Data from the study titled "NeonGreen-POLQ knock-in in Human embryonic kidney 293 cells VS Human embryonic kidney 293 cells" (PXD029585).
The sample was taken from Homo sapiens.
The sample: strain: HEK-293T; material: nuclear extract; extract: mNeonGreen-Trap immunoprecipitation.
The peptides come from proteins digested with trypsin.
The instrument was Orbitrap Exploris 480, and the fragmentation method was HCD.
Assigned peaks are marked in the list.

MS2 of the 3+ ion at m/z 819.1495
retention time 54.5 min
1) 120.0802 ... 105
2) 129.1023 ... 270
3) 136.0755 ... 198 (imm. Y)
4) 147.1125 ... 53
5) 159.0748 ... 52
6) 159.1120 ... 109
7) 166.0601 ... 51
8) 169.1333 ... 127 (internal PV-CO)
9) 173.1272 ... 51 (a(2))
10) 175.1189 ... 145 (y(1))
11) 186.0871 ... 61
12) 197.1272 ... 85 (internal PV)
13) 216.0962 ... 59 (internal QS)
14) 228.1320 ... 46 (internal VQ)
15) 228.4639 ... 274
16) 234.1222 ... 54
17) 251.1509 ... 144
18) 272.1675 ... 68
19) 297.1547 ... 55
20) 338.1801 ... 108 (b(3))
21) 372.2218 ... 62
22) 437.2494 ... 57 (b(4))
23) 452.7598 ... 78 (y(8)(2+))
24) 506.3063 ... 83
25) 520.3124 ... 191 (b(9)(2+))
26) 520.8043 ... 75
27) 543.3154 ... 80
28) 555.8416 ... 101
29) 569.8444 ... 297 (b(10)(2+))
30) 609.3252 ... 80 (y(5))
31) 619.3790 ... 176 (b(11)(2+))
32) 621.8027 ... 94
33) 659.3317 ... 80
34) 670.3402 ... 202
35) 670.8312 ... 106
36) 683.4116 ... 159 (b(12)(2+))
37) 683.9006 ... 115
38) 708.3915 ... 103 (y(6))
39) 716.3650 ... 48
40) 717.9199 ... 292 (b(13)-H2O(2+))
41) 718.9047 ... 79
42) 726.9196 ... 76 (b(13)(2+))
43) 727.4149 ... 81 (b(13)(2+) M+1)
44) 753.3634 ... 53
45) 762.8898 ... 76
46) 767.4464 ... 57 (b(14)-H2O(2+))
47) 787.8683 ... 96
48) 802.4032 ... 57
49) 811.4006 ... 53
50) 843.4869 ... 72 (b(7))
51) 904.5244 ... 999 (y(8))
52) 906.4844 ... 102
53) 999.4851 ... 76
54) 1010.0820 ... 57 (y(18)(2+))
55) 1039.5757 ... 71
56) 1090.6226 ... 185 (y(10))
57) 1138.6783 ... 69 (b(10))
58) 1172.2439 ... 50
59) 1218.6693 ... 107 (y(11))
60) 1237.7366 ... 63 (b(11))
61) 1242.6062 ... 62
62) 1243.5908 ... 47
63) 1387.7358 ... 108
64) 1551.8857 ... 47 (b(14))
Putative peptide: LSHVHRIPVVVQSVPVVYTAVR
ID confidence: 0.98
Mods: none | Chemical formula: C113H187N33O28 | Theoretical neutral mass: 2454.4223 Da | Matched intensity: 55% | Bond coverage: 12 of 21 | Organism: Homo sapiens | Order not shown by the fragments: L1-H3, H5-I7, P8-V9, P15-V16, Y18-V21